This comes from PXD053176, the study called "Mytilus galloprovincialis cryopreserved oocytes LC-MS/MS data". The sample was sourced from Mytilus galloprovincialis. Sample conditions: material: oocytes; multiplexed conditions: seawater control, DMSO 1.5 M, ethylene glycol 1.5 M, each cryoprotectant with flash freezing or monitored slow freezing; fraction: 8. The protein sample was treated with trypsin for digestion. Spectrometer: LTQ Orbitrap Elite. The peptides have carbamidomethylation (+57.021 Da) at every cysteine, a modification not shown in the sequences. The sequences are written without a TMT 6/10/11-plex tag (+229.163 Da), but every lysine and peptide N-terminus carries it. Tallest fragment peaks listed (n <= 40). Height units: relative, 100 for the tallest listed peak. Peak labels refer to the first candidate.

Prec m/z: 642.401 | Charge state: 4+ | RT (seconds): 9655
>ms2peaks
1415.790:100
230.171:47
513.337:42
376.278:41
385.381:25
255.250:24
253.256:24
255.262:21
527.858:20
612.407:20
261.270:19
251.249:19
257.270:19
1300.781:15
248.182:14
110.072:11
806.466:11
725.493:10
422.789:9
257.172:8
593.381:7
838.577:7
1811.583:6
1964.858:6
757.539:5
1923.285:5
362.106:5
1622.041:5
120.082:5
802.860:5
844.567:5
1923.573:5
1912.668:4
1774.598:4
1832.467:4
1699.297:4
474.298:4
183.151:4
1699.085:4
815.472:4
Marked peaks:
y1 +K: 376.278
y2 +H: 513.337
y2^2: 257.172
y3 +V: 612.407
y4 +L: 725.493
y5 +L: 838.577
b3 +KVA: 757.539
b4 +S: 844.567
b4^2: 422.789
b6^2 +PI: 527.858
b7^2 +M: 593.381
b8 +D: 1300.781
b11^2 +DIT: 815.472
b11-H2O^2: 806.466
int MDD: 362.106
imm. H: 110.072
whole tag: 230.171
Leading candidate: KVASPIMDDITVLLVHK
Match confidence: firm
Runners-up: none
Modified residues: only the fixed ones | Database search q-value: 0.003 | Residues whose order the peaks leave open: K1-A3, P5-I6, D9-T11